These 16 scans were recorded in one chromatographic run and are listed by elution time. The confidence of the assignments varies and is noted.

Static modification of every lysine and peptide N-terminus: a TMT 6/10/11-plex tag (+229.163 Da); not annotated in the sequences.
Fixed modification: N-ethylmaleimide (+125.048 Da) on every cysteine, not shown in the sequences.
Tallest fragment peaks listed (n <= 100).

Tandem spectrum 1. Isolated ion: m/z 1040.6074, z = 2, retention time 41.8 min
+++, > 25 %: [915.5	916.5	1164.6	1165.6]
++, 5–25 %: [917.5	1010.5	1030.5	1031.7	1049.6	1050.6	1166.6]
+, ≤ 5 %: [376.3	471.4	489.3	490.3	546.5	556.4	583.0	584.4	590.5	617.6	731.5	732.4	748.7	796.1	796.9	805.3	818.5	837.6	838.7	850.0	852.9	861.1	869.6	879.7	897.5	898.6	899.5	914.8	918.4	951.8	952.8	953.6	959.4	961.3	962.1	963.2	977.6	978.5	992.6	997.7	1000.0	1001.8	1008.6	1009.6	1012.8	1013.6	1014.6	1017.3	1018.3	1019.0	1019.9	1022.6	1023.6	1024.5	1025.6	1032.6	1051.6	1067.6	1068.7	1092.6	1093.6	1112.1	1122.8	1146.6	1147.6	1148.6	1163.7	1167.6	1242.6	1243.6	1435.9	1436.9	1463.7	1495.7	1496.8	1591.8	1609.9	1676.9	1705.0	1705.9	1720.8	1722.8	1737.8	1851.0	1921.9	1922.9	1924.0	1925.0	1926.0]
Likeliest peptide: IQIPRPDDPSN[+0.9840]QIK (0.75); IQIPRPDDPSNQIK selected as M+1 (0.10); other (0.15)
Source protein: Vigilin (Hdlbp, Q8VDJ3)
Taxon: Mus musculus
Identified fragments (best match): 376.3 y1; 489.3 y2; 732.4 y4; 1496.8 y11; 1609.9 y12; 584.4 b3; 837.6 b5; 1049.6 b7; 1164.6 b8; 1463.7 b11; 1591.8 b12; 1705.0 b13; 898.6 y6-H2O; 1013.6 y7-H2O; 1147.6 b8-NH3; 1676.9 a13; 1148.6 b8-NH3 iso1; 1705.9 b13 iso1

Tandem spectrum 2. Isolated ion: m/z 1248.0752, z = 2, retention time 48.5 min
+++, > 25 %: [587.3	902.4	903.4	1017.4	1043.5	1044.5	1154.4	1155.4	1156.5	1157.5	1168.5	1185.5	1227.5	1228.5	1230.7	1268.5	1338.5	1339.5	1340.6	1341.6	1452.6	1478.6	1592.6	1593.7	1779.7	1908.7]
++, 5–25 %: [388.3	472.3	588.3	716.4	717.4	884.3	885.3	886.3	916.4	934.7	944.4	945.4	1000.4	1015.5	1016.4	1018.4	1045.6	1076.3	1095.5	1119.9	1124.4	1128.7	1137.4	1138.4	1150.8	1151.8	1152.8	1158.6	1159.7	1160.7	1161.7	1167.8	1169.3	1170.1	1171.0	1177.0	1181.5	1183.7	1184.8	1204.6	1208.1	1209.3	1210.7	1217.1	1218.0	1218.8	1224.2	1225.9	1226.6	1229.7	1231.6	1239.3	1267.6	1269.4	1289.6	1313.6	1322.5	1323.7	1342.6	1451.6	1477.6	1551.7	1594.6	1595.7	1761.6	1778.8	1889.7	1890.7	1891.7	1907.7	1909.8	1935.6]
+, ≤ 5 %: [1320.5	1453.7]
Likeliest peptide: NQDECVIALHDCNGDVNR selected as M+1 (0.95)
Calculated monoisotopic mass: 2493.1216 Da
Source protein: Ubiquitin-associated protein 2-like (Ubap2l, Q80X50)
Taxon: Mus musculus
Identified fragments: 388.3 y3; 902.4 y7; 1017.4 y8; 1154.4 y9; 1267.6 y10; 1338.5 y11; 1451.6 y12; 1778.8 y14; 1907.7 y15; 472.3 b2; 587.3 b3; 716.4 b4; 944.4 b5; 1043.5 b6; 1156.5 b7; 1227.5 b8; 1340.6 b9; 1477.6 b10; 1592.6 b11; 884.3 y7-H2O; 885.3 y7-NH3; 1000.4 y8-NH3; 1137.4 y9-NH3; 1320.5 y11-H2O; 1889.7 y15-H2O; 1890.7 y15-NH3; 1322.5 b9-H2O; 916.4 a5; 1015.5 a6; 588.3 b3 iso1; 717.4 b4 iso1; 886.3 y7-NH3 iso1; 903.4 y7 iso1; 945.4 b5 iso1; 1018.4 y8 iso1; 1044.5 b6 iso1; 1138.4 y9-NH3 iso1; 1155.4 y9 iso1; 1157.5 b7 iso1; 1228.5 b8 iso1; 1341.6 b9 iso1; 1891.7 y15-NH3 iso1

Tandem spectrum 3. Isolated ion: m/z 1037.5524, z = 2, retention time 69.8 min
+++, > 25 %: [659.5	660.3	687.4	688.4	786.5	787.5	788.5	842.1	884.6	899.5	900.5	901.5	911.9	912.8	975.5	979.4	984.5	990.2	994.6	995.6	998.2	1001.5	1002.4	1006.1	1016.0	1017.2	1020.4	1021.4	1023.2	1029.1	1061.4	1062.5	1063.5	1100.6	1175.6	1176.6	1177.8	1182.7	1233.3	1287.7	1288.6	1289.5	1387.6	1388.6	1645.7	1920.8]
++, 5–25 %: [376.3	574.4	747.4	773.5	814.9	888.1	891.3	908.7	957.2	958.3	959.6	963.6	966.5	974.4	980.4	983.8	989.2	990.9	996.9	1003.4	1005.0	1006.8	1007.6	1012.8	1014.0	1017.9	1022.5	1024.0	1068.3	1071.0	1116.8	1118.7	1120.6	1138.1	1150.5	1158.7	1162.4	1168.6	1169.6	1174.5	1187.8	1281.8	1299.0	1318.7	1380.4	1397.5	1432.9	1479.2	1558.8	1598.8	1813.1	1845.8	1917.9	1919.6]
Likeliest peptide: EASGLVLLSSCPQTASR selected as M+1 (0.75); EASGLVLLSSCPQ[+0.9840]TASR (0.10)
Source protein: Mitochondrial mRNA pseudouridine synthase Rpusd3 (Rpusd3, Q14AI6)
Taxon: Mus musculus
Identified fragments (best match): 659.5 y6; 974.4 y8; 1061.4 y9; 1174.5 y10; 1287.7 y11; 574.4 b4; 687.4 b5; 786.5 b6; 899.5 b7; 1012.8 b8; 994.6 b8-H2O; 1168.6 b10-H2O; 787.5 b6 iso1; 900.5 b7 iso1

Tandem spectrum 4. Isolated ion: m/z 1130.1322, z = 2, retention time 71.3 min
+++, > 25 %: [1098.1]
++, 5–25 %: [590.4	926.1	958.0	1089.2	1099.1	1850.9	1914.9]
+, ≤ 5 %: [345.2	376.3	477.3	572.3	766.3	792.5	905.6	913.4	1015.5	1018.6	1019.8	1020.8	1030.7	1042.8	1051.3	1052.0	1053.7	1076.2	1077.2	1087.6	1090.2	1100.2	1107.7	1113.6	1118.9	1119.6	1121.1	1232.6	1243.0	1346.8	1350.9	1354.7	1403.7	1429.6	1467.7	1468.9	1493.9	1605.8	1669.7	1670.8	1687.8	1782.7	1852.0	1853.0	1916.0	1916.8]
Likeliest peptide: N[+0.9840]GGLGHM[+15.9949]NITLLSDITK (0.99)
Calculated monoisotopic mass: 2258.2346 Da
Identified fragments: 477.3 y2; 590.4 y3; 792.5 y5; 905.6 y6; 1018.6 y7; 1119.6 y8; 1346.8 y10; 1914.9 y16; 958.0 y16^2+; 345.2 b1; 913.4 b7; 1467.7 b12; 1669.7 b14; 1121.1 parent-H2O^2+; 1468.9 b12 iso1; 1916.0 y16 iso1

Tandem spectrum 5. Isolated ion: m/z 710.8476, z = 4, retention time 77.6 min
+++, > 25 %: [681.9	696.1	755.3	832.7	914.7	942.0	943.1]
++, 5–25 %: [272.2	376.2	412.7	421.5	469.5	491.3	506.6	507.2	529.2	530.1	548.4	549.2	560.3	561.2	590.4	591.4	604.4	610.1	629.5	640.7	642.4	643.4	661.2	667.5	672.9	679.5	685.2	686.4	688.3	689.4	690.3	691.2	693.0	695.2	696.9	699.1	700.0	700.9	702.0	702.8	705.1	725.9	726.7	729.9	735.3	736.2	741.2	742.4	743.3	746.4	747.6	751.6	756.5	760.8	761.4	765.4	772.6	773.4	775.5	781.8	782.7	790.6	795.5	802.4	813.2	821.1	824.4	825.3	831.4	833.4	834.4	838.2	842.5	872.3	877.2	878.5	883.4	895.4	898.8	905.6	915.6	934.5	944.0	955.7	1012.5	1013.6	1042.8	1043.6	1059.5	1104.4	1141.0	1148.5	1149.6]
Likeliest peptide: ACLISLGYDVENDRQGDAEFNR selected as M+1 (0.99)
Calculated monoisotopic mass: 2838.3446 Da
Source protein: Alpha-actinin-4 (Actn4, P57780)
Taxon: Mus musculus
Identified fragments: 661.2 y11^2+; 725.9 y12^2+; 775.5 y13^2+; 914.7 y15^2+; 943.1 y16^2+; 696.1 y18^3+; 529.2 b2; 642.4 b3; 755.3 b4; 842.5 b5; 955.7 b6; 1012.5 b7; 1013.6 b7 iso1

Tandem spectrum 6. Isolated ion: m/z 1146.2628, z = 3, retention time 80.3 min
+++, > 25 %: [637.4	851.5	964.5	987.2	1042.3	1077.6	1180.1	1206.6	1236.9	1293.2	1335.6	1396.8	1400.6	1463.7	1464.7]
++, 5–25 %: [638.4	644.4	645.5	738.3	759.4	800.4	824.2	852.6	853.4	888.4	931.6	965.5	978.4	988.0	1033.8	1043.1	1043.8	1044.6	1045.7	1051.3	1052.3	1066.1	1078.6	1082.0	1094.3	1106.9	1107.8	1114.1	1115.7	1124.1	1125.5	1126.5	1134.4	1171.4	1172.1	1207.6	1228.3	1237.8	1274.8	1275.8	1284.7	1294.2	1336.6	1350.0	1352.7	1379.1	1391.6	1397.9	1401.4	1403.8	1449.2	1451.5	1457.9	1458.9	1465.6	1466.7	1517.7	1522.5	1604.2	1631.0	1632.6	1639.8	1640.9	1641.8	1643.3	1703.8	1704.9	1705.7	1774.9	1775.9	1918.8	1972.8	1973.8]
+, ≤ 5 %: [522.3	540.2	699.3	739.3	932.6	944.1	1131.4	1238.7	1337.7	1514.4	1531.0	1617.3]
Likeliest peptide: YEDTLLLEEQPTAGENEMVIMRPGNK selected as M+1 (0.99)
Calculated monoisotopic mass: 3434.7467 Da
Source protein: Thioredoxin-interacting protein (Txnip, Q8BG60)
Taxon: Mus musculus
Identified fragments: 644.4 y4; 800.4 y5; 931.6 y6; 1044.6 y7; 1274.8 y9; 1403.8 y10; 1517.7 y11; 759.4 y11^2+; 824.2 y12^2+; 1703.8 y13; 1774.9 y14; 888.4 y14^2+; 987.2 y16^2+; 1051.3 y17^2+; 1115.7 y18^2+; 1180.1 y19^2+; 1236.9 y20^2+; 1293.2 y21^2+; 1350.0 y22^2+; 1400.6 y23^2+; 1457.9 y24^2+; 1522.5 y25^2+; 522.3 b2; 637.4 b3; 738.3 b4; 851.5 b5; 964.5 b6; 1077.6 b7; 1206.6 b8; 1335.6 b9; 1463.7 b10; 1918.8 b15; 1396.8 b22^2+; 1531.0 b25^2+; 638.4 b3 iso1; 645.5 y4 iso1; 739.3 b4 iso1; 932.6 y6 iso1; 965.5 b6 iso1; 1045.7 y7 iso1; 1078.6 b7 iso1; 1207.6 b8 iso1; 1336.6 b9 iso1; 1464.7 b10 iso1; 1704.9 y13 iso1; 1775.9 y14 iso1

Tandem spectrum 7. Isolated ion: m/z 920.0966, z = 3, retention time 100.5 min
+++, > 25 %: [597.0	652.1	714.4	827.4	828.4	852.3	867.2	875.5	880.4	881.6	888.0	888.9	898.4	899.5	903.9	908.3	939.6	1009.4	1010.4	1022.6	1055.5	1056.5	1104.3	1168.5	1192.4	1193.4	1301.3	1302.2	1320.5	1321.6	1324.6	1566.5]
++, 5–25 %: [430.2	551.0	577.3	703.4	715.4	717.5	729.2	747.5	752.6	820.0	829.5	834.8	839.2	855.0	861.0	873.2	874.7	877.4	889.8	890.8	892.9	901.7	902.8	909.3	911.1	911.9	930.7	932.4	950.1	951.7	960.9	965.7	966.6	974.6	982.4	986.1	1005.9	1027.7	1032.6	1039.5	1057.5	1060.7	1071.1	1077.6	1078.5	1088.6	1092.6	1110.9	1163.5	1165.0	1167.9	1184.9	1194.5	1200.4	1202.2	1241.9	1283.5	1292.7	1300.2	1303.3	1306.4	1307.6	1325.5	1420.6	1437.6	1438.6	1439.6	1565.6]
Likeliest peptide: EAFSTDECSIQHCLYQFTR selected as M+1 (0.90); EAFSTDECSIQ[+0.9840]HCLYQFTR (0.05)
Calculated monoisotopic mass: 2756.2413 Da
Source protein: Ubiquitin carboxyl-terminal hydrolase 16 (Usp16, Q99LG0)
Taxon: Mus musculus
Identified fragments (best match): 714.4 y5; 827.4 y6; 1055.5 y7; 1192.4 y8; 597.0 y8^2+; 1320.5 y9; 717.5 y10^2+; 939.6 y13^2+; 1165.0 y17^2+; 430.2 b2; 577.3 b3; 880.4 b6; 1009.4 b7; 1324.6 b9; 1437.6 b10; 1565.6 b11; 852.3 b12^2+; 1022.6 b14^2+; 1168.5 b16^2+; 715.4 y5 iso1; 828.4 y6 iso1; 881.6 b6 iso1; 1010.4 b7 iso1; 1056.5 y7 iso1; 1321.6 y9 iso1; 1325.5 b9 iso1; 1438.6 b10 iso1

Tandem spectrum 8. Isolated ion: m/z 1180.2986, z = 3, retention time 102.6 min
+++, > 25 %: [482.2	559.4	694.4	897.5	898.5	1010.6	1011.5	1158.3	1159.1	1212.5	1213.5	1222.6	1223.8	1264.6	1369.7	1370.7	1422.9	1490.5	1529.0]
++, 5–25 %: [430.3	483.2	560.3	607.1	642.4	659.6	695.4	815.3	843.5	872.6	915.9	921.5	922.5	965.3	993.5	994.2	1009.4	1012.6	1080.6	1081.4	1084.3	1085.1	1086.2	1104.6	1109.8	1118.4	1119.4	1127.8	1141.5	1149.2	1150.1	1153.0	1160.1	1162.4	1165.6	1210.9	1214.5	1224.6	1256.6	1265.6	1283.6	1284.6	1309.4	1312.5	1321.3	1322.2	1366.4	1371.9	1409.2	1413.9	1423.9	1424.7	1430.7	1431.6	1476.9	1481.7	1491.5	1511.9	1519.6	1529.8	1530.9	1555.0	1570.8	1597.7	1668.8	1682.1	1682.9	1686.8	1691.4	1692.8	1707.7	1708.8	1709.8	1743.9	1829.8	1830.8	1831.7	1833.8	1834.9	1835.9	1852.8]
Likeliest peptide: SLEPLQLPDFPAAVSGPSAFAPGHN[+0.9840]IPDHGLR selected as M+1 (0.90)
Calculated monoisotopic mass: 3536.8255 Da
Source protein: Mitochondrial antiviral-signaling protein (Mavs, Q8VCF0)
Taxon: Mus musculus
Identified fragments: 482.2 y4; 694.4 y6; 1213.5 y11; 1284.6 y12; 1431.6 y13; 1686.8 y16; 1743.9 y17; 872.6 y17^2+; 1830.8 y18; 915.9 y18^2+; 965.3 y19^2+; 1085.1 y22^2+; 1158.3 y23^2+; 1264.6 y25^2+; 1321.3 y26^2+; 1490.5 y29^2+; 1555.0 y30^2+; 430.3 b2; 559.4 b3; 897.5 b6; 1010.6 b7; 1222.6 b9; 1369.7 b10; 1127.8 b20^2+; 1366.4 b25^2+; 1422.9 b26^2+; 1529.0 b28^2+; 1597.7 b29^2+; 1682.9 b31^2+; 1668.8 y16-H2O; 993.5 b7-NH3; 1413.9 b26-H2O^2+; 560.3 b3 iso1; 695.4 y6 iso1; 1011.5 b7 iso1; 1214.5 y11 iso1; 1370.7 b10 iso1; 1831.7 y18 iso1

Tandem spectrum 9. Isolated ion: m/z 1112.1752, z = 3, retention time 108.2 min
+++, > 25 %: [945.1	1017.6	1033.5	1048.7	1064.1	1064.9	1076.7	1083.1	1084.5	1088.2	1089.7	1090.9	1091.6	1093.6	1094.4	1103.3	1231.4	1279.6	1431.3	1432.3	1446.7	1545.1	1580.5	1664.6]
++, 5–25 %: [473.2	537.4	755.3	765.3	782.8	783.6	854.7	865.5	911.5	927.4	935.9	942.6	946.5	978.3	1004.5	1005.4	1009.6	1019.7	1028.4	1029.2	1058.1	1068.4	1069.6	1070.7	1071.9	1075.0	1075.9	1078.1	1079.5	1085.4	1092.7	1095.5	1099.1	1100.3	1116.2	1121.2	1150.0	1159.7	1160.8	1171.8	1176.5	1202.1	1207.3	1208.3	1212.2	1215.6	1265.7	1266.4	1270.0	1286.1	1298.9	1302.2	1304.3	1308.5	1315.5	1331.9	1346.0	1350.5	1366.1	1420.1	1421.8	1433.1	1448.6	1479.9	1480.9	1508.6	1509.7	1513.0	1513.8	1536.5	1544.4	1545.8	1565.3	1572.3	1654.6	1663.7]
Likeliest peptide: TLDPDDMVYCGVYDN[+0.9840]ALDNDNYNLAR (0.35); TLDPDDMVYCGVYDNALDNDNYNLAR selected as M+1 (0.25); TLDPDDMVYCGVYDNALDN[+0.9840]DNYNLAR (0.05); other (0.35)
Identified fragments (best match): 473.2 y4; 865.5 y7; 1094.4 y9; 1508.6 y13; 1028.4 y17^2+; 1159.7 y19^2+; 1017.6 b7; 1279.6 b9; 1663.7 b12; 1029.2 b15^2+; 1121.2 b17^2+; 1431.3 b22^2+; 1545.1 b24^2+; 1580.5 b25^2+; 1095.5 y9 iso1; 1509.7 y13 iso1

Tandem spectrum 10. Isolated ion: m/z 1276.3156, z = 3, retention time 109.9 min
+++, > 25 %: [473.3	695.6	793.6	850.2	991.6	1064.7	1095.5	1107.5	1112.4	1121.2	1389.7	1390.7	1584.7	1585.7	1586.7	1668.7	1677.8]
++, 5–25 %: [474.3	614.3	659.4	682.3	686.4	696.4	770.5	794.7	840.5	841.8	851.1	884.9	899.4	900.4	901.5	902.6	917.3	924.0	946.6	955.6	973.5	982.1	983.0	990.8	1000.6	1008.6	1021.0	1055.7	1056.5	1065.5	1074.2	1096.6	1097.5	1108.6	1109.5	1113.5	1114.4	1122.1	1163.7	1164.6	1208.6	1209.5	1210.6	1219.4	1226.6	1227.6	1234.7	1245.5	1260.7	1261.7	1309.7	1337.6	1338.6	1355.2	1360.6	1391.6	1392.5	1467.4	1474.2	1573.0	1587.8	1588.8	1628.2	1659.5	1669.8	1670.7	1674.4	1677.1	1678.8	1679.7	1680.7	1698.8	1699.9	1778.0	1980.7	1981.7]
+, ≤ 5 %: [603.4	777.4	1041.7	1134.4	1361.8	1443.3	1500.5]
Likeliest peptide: YSSDPTGAVTEDNIDDAFLPVPEYVNQSVPK selected as M+1 (0.55); YSSDPTGAVTEDN[+0.9840]IDDAFLPVPEYVNQSVPK (0.40)
Source protein: Epidermal growth factor receptor (Egfr, Q01279)
Taxon: Mus musculus
Identified fragments (best match): 473.3 y2; 659.4 y4; 901.5 y6; 1000.6 y7; 1163.7 y8; 1389.7 y10; 695.6 y10^2+; 1585.7 y12; 793.6 y12^2+; 1698.8 y13; 850.2 y13^2+; 1074.2 y17^2+; 1245.5 y20^2+; 1360.6 y22^2+; 1474.2 y25^2+; 1573.0 y27^2+; 682.3 b4; 1008.6 b8; 1107.5 b9; 1208.6 b10; 1337.6 b11; 955.6 b16^2+; 990.8 b17^2+; 1064.7 b18^2+; 1121.2 b19^2+; 1219.4 b21^2+; 1584.7 b27^2+; 1628.2 b28^2+; 1677.8 b29^2+; 770.5 y5-NH3; 946.6 b16-H2O^2+; 982.1 b17-H2O^2+; 474.3 y2 iso1; 902.6 y6 iso1; 1108.6 b9 iso1; 1164.6 y8 iso1; 1209.5 b10 iso1; 1338.6 b11 iso1; 1390.7 y10 iso1; 1586.7 y12 iso1; 1699.9 y13 iso1

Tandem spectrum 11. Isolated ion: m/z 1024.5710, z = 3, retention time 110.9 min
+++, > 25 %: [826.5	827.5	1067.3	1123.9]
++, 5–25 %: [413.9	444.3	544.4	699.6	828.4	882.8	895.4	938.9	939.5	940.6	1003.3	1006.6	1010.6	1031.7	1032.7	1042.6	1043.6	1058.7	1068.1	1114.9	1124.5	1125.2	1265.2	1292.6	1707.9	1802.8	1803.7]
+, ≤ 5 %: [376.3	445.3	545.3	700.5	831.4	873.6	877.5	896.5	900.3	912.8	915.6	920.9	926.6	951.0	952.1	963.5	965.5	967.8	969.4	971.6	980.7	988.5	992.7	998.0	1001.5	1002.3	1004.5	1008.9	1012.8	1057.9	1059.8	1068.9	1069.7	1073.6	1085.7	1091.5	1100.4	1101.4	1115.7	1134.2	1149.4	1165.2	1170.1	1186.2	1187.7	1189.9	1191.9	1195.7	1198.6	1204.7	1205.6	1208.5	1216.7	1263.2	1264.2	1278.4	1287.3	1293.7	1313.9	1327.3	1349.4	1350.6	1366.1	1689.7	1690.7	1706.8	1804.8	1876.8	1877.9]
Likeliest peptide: TLPGTPVFSYGDELGLQGALPGQPAK (0.99)
Calculated monoisotopic mass: 3070.6745 Da
Source protein: Amino acid transporter heavy chain SLC3A2 (Slc3a2, P10852)
Taxon: Mus musculus
Identified fragments: 376.3 y1; 544.4 y3; 826.5 y6; 939.5 y7; 1010.6 y8; 1195.7 y10; 444.3 b2; 699.6 b5; 895.4 b7; 1042.6 b8; 1292.6 b10; 1003.3 b17^2+; 1031.7 b18^2+; 1067.3 b19^2+; 1123.9 b20^2+; 1265.2 b23^2+; 877.5 b7-H2O; 1114.9 b20-H2O^2+; 445.3 b2 iso1; 545.3 y3 iso1; 700.5 b5 iso1; 827.5 y6 iso1; 896.5 b7 iso1; 940.6 y7 iso1; 1293.7 b10 iso1

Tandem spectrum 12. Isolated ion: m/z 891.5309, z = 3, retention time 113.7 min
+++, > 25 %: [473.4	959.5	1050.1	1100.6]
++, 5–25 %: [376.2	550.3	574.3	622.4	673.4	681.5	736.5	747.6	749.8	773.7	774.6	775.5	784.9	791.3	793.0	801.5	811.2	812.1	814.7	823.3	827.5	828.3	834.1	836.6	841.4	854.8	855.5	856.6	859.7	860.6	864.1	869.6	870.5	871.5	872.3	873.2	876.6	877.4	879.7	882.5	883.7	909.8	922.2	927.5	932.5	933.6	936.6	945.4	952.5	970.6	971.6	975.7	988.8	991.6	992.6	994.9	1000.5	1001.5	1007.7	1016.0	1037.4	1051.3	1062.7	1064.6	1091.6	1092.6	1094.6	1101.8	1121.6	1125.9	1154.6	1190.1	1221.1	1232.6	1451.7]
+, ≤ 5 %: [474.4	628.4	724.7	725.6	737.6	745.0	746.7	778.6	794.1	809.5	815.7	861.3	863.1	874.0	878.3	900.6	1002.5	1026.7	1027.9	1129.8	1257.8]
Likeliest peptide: AKN[+0.9840]EILDEVISLSQVTPK (0.90)
Calculated monoisotopic mass: 2671.5616 Da
Identified fragments: 376.2 y1; 473.4 y2; 574.3 y3; 673.4 y4; 801.5 y5; 736.5 b9^2+; 793.0 b10^2+; 836.6 b11^2+; 936.6 b13^2+; 1000.5 b14^2+; 1050.1 b15^2+; 1100.6 b16^2+; 871.5 y6-NH3; 827.5 b11-H2O^2+; 991.6 b14-H2O^2+; 1091.6 b16-H2O^2+; 474.4 y2 iso1; 872.3 y6-NH3 iso1

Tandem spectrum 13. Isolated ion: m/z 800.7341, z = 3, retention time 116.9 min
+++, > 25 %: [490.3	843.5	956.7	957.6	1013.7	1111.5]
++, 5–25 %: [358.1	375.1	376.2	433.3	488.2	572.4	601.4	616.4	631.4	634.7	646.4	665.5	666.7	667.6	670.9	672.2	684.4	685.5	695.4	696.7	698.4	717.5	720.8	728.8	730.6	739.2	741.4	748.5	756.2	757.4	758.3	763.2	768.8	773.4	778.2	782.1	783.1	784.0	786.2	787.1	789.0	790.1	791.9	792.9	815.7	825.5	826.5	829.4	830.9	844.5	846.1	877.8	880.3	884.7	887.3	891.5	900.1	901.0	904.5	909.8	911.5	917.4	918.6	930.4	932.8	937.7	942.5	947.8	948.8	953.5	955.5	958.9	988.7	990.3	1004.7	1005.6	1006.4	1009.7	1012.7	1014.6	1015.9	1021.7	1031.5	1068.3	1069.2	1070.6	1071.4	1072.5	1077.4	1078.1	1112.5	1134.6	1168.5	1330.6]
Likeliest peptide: VSN[+0.9840]TYGTDYVQNLNLLQC (0.55); VSNTYGTDYVQNLNLLQC selected as M+1 (0.20); other (0.25)
Identified fragments (best match): 375.1 y2; 488.2 y3; 601.4 y4; 942.5 y7; 1070.6 y8; 953.5 b7; 616.4 b9^2+; 1330.6 b10; 787.1 b12^2+; 843.5 b13^2+; 956.7 b15^2+; 1013.7 b16^2+; 358.1 y2-NH3; 698.4 y5-NH3; 1004.7 b16-H2O^2+; 1071.4 y8 iso1

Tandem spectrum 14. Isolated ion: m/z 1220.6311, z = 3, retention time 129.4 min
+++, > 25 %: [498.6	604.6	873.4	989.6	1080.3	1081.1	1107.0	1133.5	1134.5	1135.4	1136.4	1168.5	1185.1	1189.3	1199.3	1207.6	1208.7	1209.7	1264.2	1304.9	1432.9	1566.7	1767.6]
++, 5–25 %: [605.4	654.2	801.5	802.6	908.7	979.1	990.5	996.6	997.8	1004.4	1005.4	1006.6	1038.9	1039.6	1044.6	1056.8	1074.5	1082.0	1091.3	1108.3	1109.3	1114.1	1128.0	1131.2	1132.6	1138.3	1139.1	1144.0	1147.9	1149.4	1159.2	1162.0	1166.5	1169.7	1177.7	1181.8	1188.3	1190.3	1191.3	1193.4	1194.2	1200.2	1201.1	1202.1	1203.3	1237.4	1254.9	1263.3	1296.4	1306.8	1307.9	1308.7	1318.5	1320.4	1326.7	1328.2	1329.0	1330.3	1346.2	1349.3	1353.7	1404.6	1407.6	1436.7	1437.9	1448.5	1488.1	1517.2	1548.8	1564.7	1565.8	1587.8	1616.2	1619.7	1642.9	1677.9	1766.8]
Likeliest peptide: AMFYMMEPSETAFQTVEEVPDYVKK selected as M+2 (0.45); other (0.55)
Identified fragments: 498.6 y4^2+; 1207.6 y6; 604.6 y6^2+; 1306.8 y7; 1564.7 y9; 1107.0 y15^2+; 1263.3 y18^2+; 873.4 b5; 1004.4 b6; 1133.5 b7

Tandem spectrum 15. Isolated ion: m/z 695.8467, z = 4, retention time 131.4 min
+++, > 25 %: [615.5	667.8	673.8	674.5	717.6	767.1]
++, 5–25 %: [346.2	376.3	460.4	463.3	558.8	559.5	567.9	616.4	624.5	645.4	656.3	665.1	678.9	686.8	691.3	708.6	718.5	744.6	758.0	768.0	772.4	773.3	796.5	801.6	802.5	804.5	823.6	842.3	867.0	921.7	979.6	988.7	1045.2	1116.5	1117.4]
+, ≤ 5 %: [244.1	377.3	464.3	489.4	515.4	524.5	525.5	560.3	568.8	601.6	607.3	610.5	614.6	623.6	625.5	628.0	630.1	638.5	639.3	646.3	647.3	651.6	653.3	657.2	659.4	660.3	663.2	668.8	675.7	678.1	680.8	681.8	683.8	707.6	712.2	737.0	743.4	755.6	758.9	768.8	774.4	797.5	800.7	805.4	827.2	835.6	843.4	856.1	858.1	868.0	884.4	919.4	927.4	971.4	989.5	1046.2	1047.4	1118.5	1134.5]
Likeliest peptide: LCGSGFQSIVSGCQEICSK selected as M+1 (0.99)
Calculated monoisotopic mass: 2778.3433 Da
Source protein: 3-ketoacyl-CoA thiolase, mitochondrial (Acaa2, Q8BWT1)
Taxon: Mus musculus
Identified fragments: 376.3 y1; 463.3 y2; 804.5 y4; 767.1 y10^2+; 772.4 b5; 919.4 b6; 1047.4 b7; 1134.5 b8; 567.9 b8^2+; 624.5 b9^2+; 988.7 b15^2+; 1045.2 b16^2+; 758.0 y10-H2O^2+; 1116.5 b8-H2O; 615.5 b9-H2O^2+; 673.8 b10^2+ or y8^2+; 717.6 y9^2+ or b11^2+; 377.3 y1 iso1; 464.3 y2 iso1; 805.4 y4 iso1; 1117.4 b8-H2O iso1

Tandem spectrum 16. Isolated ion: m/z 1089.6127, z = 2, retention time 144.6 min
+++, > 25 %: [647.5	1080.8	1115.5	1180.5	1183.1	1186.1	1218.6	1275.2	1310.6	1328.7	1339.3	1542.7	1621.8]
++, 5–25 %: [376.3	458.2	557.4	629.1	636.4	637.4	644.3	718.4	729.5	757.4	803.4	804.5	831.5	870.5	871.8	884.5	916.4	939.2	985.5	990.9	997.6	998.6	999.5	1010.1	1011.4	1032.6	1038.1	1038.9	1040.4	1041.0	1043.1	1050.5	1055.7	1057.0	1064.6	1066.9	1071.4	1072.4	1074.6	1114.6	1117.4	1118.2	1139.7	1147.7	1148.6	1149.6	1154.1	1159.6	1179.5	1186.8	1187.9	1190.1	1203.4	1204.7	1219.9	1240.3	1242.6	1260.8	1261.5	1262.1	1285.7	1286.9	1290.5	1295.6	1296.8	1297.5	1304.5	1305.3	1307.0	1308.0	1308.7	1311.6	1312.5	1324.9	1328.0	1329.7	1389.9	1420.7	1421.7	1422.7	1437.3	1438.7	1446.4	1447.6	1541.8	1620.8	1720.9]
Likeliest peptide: NNVSLLQSCIDLFK selected as M+1 (0.85); other (0.15)
Calculated monoisotopic mass: 2176.1968 Da
Source protein: Sorting nexin-5 (Snx5, Q9D8U8)
Taxon: Mus musculus
Identified fragments: 376.3 y1; 636.4 y3; 1179.5 y7; 1420.7 y9; 1620.8 y11; 458.2 b2; 557.4 b3; 644.3 b4; 757.4 b5; 870.5 b6; 998.6 b7; 1541.8 b11; 1074.6 y6-H2O; 1295.6 b9-H2O; 729.5 a5

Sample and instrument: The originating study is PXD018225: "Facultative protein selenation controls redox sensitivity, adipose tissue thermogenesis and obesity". In terms of species, the sample is from Mus musculus. The digestion used trypsin. Instrument and fragmentation method: LTQ Orbitrap Velos, CID. Fragment masses are of low resolution, good to about 0.5 m/z.